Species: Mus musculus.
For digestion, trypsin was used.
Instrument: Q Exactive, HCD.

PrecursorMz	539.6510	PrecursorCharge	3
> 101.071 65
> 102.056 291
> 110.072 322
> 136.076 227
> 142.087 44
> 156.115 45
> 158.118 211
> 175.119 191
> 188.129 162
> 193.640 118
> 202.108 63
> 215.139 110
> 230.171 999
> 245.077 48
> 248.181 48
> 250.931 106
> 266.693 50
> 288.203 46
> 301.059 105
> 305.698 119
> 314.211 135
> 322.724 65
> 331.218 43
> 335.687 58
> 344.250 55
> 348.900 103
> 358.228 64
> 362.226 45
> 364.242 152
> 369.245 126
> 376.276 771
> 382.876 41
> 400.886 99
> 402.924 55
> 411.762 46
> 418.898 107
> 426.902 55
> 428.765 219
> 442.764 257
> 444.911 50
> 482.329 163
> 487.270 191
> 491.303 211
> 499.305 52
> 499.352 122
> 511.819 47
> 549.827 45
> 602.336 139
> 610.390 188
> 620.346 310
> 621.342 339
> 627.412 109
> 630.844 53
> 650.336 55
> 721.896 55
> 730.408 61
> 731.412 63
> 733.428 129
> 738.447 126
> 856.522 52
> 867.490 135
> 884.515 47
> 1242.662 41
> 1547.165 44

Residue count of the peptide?
9 residues.

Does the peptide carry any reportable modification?
Yes, report a TMT 6/10/11-plex tag on the N-terminus and a TMT 6/10/11-plex tag on K9.

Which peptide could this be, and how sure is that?
[TMT6plex]-RLQQELEDK[TMT6plex], almost certain

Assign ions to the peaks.
101.07 -> immonium Q, 102.06 -> immonium E, 193.64 -> b_1²⁺, 230.17 -> intact tag, 305.70 -> b_3-NH3²⁺, 314.21 -> b_3²⁺, 376.28 -> y_1, 442.76 -> b_5²⁺, 482.33 -> b_2-NH3, 491.30 -> y_2, 499.31 -> b_6²⁺, 499.35 -> b_2, 602.34 -> y_3-H2O, 610.39 -> b_3-NH3, 620.35 -> y_3, 621.34 -> b_8²⁺, 627.41 -> b_3, 733.43 -> y_4, 738.45 -> b_4-NH3, 856.52 -> a_5, 867.49 -> b_5-NH3, 884.52 -> b_5

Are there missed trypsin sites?
Missed sites: 1, after R1.